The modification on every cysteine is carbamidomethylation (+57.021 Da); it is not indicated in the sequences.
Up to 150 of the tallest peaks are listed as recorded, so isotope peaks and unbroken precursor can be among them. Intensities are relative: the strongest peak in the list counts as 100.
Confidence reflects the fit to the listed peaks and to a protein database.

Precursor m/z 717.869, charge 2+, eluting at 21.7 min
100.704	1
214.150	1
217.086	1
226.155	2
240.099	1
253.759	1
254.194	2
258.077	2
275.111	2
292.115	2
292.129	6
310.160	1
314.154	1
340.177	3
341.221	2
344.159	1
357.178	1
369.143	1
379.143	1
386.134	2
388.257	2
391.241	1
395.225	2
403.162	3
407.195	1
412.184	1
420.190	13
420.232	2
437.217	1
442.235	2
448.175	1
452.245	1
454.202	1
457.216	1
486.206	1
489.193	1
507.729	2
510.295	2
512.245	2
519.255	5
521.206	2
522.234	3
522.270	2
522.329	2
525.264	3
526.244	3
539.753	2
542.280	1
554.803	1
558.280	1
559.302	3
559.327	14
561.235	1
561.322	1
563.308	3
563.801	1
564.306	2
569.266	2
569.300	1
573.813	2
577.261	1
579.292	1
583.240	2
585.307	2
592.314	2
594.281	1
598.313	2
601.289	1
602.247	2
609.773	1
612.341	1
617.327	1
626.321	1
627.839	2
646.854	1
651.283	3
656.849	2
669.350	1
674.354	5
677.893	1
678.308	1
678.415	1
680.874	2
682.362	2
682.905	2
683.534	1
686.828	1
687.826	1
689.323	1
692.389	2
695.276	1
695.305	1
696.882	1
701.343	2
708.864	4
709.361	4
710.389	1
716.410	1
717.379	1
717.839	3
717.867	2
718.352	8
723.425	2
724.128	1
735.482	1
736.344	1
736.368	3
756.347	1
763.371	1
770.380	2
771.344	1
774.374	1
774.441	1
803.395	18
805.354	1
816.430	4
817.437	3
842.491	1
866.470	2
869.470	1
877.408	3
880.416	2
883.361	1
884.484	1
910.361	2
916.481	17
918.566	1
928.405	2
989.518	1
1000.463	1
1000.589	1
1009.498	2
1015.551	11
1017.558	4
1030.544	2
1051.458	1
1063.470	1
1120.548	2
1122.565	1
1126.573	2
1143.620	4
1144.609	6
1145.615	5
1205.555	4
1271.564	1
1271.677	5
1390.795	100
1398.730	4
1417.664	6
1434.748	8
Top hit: YQQVIEDPALMK
Chance of being right: 0.99
Modified residues: none; Theoretical neutral mass: 1433.7225 Da; Intensity explained: 26%; Bond coverage: 8 of 11; Measured neutral mass: 1433.723 Da
Explained peaks:
292.13 b(2)
341.22 internal QVI
391.24 y(3)
403.16 b(3)-NH3
420.19 b(3)
519.26 b(4)
559.33 y(5)
563.31 y(10)-H2O^2
563.80 y(10)-NH3^2
674.35 y(6)
708.86 precursor-H2O^2
709.36 precursor-NH3^2
717.87 precursor^2
803.40 y(7)
916.48 y(8)
1015.55 y(9)
1126.57 y(10)-NH3
1143.62 y(10)
1271.68 y(11)

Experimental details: The proteins underwent trypsin digestion. The instrument in this experiment was timsTOF Pro.